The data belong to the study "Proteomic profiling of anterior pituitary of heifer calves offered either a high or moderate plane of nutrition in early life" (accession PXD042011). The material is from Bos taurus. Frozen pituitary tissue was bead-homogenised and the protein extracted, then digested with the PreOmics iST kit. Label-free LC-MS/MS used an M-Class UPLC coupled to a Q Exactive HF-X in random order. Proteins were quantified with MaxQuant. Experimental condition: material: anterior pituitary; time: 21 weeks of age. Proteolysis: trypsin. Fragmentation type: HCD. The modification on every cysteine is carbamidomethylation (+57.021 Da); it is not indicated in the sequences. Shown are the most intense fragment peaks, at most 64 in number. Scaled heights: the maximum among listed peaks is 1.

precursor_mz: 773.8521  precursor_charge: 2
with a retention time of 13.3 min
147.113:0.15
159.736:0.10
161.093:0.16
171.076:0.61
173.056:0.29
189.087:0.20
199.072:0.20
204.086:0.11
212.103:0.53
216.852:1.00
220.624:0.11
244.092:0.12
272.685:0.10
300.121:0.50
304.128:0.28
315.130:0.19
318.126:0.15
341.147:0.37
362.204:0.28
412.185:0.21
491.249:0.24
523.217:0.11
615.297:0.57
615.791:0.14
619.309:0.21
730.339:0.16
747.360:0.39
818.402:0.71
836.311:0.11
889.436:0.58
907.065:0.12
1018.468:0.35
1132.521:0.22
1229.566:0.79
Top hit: TSEPNEAAQQEGGTK
Confidence in the match: 0.99
Modified residues: none
Calculated mass: 1545.6907 Da
Share of listed intensity explained: 74%
Cleavages seen: 11 of 14
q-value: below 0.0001
Source protein: N-acetylglucosamine-1-phosphotransferase subunit gamma (GNPTG, Q58CS8)
Measured neutral mass: 1545.690 Da
Order taken from the database: T1-S2, G12-T14
Identified fragments: {"147.113": "y1", "161.093": "a2", "171.076": "b2-H2O", "189.087": "b2", "212.103": "PN internal", "244.092": "NE internal", "300.121": "b3-H2O", "315.130": "NEA internal", "318.126": "b3", "341.147": "EPN internal", "362.204": "y4", "412.185": "PNEA internal", "491.249": "y5", "615.297": "y12^2+", "619.309": "y6", "730.339": "y7-NH3", "747.360": "y7", "818.402": "y8", "889.436": "y9", "1018.468": "y10", "1132.521": "y11", "1229.566": "y12"}